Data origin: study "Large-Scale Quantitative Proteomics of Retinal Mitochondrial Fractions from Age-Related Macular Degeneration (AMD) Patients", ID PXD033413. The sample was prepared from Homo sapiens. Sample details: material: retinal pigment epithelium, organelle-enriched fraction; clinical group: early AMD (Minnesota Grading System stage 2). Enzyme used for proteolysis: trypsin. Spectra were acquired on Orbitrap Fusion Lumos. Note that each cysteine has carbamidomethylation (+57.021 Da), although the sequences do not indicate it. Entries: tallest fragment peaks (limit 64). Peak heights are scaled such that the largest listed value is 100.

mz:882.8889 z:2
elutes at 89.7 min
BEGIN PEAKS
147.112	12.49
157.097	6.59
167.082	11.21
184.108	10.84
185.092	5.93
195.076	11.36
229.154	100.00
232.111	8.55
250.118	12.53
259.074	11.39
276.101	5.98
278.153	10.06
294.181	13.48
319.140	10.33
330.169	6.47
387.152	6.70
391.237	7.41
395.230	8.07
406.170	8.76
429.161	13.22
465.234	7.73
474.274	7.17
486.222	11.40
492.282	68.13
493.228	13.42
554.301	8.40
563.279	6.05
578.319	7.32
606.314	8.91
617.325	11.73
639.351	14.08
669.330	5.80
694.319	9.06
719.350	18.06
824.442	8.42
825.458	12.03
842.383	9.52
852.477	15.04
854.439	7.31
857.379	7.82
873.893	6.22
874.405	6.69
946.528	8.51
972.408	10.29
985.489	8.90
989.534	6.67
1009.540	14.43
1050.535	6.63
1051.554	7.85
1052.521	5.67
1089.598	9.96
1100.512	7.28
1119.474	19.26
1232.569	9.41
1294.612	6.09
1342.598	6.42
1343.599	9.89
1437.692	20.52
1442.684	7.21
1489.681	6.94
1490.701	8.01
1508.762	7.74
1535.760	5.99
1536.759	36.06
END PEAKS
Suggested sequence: QM(+15.99)FGNADMNTFPTFK (99%)
PTMs: oxidation on M2 | Chemical formula: C78H113N19O24S2 | Explained intensity: 26% | Bond coverage: 10 of 14 | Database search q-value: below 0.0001 | Species: Homo sapiens | Precursor neutral mass: 1763.763 Da
Matched peaks: 147.112: y1, 294.181: y2, 395.230: y3, 492.282: y4, 639.351: y5, 854.439: y7, 985.489: y8, 1100.512: y9, 1342.598: y12, 1489.681: y13, 276.101: b2, 474.274: y4-H2O, 259.074: b2-NH3, 873.893: precursor-H2O^2, 319.140: internal FGN, 1343.599: y12 isotope